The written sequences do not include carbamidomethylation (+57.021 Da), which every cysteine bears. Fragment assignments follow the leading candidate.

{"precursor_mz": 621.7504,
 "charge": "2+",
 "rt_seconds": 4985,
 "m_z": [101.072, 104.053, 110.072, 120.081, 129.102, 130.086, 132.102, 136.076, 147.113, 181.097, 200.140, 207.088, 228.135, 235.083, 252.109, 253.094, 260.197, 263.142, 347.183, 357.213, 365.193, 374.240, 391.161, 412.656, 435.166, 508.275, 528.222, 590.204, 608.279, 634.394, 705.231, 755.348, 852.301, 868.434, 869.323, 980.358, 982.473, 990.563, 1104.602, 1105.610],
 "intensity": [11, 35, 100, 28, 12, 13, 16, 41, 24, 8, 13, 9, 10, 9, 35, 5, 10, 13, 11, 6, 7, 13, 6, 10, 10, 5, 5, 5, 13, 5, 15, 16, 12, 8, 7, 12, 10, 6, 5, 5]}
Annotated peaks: 132.102: y1 +L, 263.142: y2 +M, 590.204: b4, 705.231: b5 +D, 852.301: b6 +F, 980.358: b7 +Q, 253.094: internal HD, 391.161: internal DFQ, 528.222: internal HDFQ, 101.072: immonium Q, 104.053: immonium M, 110.072: immonium H, 120.081: immonium F, 136.076: immonium Y
What it could be: {"YCEHDFQML": "almost certain, 99%"}
Modifications: only the fixed ones; Calculated mass: 1241.4845 Da; Share of listed intensity explained: 52%; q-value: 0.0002; Observed mass: 1241.486 Da; Specificity: one end was not made by the enzyme; Order taken from the database: Y1-H4

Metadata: The specimen is from Homo sapiens. Label-free quantitative proteomics of microvessels isolated from human brain samples to measure drug-metabolizing enzymes, transporters and other proteins for use in physiologically based pharmacokinetic models. The samples are individual donor brains. Experimental condition: material: brain microvessels; extract: tryptic peptides (FASP). The digesting enzyme was trypsin. Peptides were fragmented with HCD and the spectra were recorded on Q Exactive HF.